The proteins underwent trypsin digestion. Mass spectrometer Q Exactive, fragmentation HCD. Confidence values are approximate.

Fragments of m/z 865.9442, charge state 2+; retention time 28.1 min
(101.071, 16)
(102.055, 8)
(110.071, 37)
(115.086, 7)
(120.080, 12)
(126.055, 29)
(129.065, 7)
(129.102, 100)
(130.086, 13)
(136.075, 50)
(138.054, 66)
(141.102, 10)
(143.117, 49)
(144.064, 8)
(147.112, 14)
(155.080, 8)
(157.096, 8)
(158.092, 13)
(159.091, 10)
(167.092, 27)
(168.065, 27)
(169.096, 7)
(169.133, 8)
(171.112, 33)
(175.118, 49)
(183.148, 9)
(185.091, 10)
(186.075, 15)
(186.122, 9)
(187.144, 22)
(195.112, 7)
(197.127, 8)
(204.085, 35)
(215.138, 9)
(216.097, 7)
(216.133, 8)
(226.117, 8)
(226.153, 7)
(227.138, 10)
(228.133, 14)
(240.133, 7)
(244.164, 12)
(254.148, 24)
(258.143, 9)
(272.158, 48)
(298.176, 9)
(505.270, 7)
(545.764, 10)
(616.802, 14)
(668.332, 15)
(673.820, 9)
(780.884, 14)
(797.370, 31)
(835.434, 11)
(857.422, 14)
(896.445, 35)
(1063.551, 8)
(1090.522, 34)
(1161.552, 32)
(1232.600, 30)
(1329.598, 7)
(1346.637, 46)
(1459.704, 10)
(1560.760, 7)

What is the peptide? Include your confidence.
1. GITINAAH[+57.0215]VEYSTAAR 0.90

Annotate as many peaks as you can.
102.055 (imm. E), 110.071 (imm. H), 136.075 (imm. Y), 143.117 (a2), 158.092 (y1-NH3), 171.112 (b2), 175.118 (y1), 187.144 (int. IT-CO), 197.127 (int. IT-H2O), 215.138 (int. IT), 228.133 (int. IN), 244.164 (a3), 254.148 (b3-H2O), 272.158 (b3), 505.270 (y5), 545.764 (y9²⁺), 616.802 (y11²⁺), 668.332 (y6), 673.820 (y12²⁺), 780.884 (y14²⁺), 797.370 (y7), 835.434 (b8), 857.422 (p-NH3²⁺), 896.445 (y8), 1063.551 (b10), 1090.522 (y9), 1161.552 (y10), 1232.600 (y11), 1329.598 (y12-NH3), 1346.637 (y12), 1459.704 (y13), 1560.760 (y14)

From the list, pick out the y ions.
y1, y5, y6, y7, y8, y9, y10, y11, y12, y13 and y14.

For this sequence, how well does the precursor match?
The calculated value is m/z 865.9446, and the resulting error is -0.5 ppm.